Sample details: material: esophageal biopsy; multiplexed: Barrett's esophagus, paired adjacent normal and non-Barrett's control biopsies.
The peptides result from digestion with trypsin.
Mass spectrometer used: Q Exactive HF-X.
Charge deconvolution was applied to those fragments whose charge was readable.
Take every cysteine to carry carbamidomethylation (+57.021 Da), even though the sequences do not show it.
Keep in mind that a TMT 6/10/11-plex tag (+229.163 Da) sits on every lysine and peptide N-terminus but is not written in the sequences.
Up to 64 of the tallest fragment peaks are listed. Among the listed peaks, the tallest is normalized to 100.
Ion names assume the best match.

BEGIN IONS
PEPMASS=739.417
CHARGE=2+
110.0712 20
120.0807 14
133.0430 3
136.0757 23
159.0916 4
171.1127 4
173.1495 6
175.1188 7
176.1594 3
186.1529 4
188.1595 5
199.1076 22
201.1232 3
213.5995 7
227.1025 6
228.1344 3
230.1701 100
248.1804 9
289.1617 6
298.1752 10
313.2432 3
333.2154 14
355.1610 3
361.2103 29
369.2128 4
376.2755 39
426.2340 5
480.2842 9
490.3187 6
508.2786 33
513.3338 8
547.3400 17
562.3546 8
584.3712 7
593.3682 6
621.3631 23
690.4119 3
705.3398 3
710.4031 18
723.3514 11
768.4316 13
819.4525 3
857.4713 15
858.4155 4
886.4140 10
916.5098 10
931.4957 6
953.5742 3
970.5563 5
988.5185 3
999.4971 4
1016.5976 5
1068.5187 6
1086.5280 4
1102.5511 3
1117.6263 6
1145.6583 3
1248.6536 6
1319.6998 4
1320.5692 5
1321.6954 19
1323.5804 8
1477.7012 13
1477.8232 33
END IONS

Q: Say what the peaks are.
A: 376.28 is y1 | 490.32 is y2 | 547.34 is y3 | 710.40 is y4 | 857.47 is y5 | 970.56 is y6 | 1117.63 is y7 | 361.21 is b1 | 508.28 is b2 | 621.36 is b3 | 768.43 is b4 | 931.50 is b5 | 988.52 is b6 | 1102.55 is b7 | 333.22 is a1 | 480.28 is a2 | 593.37 is a3 | 1477.82 is parent | 120.08 is immonium F | 136.08 is immonium Y | 230.17 is whole tag

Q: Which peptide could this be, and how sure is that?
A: MFIFYGNK
Probability: 0.99
Close rivals: none close

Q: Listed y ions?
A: y1, y2, y3, y4, y5, y6 and y7.

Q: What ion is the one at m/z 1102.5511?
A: m/z 1102.5511 is labelled b7, which refers to the first 7 residues (MFIFYGN), charge 1+.